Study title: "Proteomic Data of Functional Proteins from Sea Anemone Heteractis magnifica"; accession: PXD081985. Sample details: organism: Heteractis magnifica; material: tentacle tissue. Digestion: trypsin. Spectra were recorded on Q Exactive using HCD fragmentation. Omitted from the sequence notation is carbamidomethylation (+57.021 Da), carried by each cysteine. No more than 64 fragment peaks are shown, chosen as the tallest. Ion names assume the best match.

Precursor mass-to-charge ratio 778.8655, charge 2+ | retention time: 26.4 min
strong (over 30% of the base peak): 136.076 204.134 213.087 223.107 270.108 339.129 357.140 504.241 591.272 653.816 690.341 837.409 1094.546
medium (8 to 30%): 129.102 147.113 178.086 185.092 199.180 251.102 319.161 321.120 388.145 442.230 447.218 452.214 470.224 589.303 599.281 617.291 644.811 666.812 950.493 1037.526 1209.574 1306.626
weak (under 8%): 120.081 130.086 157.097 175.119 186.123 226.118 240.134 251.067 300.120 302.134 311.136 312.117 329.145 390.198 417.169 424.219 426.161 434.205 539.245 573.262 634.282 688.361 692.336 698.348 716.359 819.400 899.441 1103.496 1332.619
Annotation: no ion series assigned
Best match: unassigned